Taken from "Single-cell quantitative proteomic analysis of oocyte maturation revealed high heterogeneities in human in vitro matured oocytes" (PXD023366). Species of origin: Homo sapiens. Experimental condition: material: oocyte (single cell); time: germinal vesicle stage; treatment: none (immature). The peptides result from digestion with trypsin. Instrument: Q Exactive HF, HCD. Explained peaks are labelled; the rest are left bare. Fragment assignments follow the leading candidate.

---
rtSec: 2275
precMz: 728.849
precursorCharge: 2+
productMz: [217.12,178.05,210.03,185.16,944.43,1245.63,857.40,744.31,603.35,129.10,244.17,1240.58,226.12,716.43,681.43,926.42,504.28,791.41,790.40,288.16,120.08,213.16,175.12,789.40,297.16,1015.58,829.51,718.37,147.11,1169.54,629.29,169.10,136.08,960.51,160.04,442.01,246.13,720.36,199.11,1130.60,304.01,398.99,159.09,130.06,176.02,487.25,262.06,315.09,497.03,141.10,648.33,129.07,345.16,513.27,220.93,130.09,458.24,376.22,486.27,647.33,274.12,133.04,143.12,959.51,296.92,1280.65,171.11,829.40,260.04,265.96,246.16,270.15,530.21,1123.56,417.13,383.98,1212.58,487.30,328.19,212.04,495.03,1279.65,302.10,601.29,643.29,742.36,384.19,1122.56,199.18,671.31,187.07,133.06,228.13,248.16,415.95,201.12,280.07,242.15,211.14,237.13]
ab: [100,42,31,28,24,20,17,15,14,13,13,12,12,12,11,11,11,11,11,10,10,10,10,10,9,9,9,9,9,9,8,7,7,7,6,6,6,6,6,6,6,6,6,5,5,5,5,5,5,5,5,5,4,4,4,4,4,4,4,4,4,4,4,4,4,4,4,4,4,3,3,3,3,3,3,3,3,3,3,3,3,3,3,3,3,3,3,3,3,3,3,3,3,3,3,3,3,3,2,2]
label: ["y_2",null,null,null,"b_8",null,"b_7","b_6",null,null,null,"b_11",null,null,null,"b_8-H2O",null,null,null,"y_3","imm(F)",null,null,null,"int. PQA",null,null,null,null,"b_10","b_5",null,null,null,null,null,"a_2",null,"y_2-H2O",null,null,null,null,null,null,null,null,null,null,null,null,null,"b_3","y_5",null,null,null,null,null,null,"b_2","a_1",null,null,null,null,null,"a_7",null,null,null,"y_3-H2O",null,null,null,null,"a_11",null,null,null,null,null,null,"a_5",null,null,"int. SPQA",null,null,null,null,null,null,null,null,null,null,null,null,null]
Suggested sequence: C[Carbamidomethyl]LAFHDISPQAPT [99%]
Molecular formula: C64H97N17O20S; Theoretical neutral mass: 1455.6816 Da; Matched intensity: 34%; Bond coverage: 8 of 12; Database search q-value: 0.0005; Observed mass: 1455.683 Da; Cleavage: one end was not made by the enzyme; Stretches of unproven order: C1-L2, F4-H5, P9-Q10, P12-T13